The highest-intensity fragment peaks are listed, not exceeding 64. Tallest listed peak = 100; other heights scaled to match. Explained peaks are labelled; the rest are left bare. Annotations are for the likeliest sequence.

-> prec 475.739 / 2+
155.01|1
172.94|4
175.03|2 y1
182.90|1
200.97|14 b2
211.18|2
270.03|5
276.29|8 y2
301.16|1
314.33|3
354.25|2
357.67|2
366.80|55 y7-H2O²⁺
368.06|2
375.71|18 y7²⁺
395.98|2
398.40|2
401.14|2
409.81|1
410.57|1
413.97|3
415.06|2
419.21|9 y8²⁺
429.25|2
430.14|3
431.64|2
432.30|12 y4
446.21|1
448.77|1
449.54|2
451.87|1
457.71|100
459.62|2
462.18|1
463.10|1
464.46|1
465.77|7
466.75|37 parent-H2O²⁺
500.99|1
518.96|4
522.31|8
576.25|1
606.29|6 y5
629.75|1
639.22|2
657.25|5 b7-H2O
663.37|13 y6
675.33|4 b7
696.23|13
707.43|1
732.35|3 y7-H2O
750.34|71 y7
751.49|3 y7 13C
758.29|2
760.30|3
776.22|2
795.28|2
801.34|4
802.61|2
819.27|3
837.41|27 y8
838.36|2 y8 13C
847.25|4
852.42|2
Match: ISSGC(+71.04)GVTR
Confidence: secure, 99%
Mods: propionamide on C5 | Intensity explained: 57% | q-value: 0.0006

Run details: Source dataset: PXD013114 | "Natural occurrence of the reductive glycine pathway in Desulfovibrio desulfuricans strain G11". The origin of the sample is Desulfovibrio falkowii. Sample details: strain: G11 (DSM 7057); material: cells; medium: heterotrophic (acetate/H2/CO2/sulphate); time: late exponential phase. Enzymatic digestion was performed using trypsin. The instrument in this experiment was LTQ Orbitrap; ions were fragmented by CID. MS2 resolution: low (0.5 m/z tolerance).